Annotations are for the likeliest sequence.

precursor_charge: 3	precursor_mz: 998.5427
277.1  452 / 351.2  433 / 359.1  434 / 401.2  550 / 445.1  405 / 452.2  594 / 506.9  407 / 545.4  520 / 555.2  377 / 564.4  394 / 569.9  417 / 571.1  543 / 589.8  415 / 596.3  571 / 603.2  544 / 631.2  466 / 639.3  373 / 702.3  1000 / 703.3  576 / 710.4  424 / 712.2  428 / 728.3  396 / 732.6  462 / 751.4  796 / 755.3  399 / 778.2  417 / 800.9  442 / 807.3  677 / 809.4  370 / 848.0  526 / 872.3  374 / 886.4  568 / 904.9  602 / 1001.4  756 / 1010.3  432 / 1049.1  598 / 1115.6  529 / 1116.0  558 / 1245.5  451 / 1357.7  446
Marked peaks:
ion	m/z
y6	702.3
y8	886.4
y9	1001.4
y13	1357.7
b19++	904.9
y6 isotope	703.3
Proposed peptides:
- SAPAPVTLMVTGPLTTVATALDIAPEIESK (0.60)

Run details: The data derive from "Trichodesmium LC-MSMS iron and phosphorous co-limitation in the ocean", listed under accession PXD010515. Origin (species): Trichodesmium erythraeum IMS101. Sample details: strain: IMS101. Proteins were cut into peptides with trypsin. Acquisition was done on Orbitrap Fusion. Fragments were measured at unit resolution, so match them within 0.5 m/z.